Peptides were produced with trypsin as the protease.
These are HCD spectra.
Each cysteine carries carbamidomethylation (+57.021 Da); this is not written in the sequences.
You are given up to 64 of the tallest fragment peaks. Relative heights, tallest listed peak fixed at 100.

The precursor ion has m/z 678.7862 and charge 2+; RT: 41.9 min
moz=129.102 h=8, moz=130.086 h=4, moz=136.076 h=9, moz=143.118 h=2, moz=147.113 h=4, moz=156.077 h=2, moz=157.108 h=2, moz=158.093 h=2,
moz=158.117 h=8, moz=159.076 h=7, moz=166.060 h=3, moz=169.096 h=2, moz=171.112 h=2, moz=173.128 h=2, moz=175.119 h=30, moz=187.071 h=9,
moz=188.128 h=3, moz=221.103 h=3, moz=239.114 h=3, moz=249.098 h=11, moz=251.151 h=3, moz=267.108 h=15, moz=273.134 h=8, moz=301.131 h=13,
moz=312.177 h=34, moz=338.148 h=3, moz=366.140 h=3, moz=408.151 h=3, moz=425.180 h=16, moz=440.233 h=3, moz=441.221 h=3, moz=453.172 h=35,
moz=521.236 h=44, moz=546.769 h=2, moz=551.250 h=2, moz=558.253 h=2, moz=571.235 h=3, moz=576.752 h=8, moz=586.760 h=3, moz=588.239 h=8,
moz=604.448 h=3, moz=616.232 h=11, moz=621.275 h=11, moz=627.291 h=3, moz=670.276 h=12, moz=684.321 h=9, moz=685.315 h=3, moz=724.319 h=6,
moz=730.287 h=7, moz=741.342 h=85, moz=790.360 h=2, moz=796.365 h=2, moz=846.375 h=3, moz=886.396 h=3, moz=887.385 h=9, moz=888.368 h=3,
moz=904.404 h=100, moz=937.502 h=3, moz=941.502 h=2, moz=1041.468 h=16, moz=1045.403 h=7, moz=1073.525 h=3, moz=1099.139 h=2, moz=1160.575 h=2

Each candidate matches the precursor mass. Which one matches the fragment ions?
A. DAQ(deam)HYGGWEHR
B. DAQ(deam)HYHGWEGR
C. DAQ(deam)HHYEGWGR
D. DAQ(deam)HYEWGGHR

(A)

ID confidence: almost certain
Identified fragments: 904.404: y7; 741.342: y6; 521.236: y8^2; 453.172: b4; 312.177: y2; 175.119: y1; 1041.468: y8; 425.180: a4; 267.108: Q(deam)H internal; 301.131: HY internal; 670.276: p-NH3^2; 616.232: b5; 621.275: y10^2; 187.071: b2; 684.321: y5; 136.076: immonium Y; 887.385: y7-NH3; 273.134: HY-CO internal; 588.239: a5; 576.752: y9-H2O^2; 1045.403: b9; 159.076: a2; 724.319: y6-NH3; 338.148: AQ(deam)H internal; 239.114: Q(deam)H-CO internal; 441.221: y3; 886.396: y7-H2O; 158.093: y1-NH3; 157.108: y1-H2O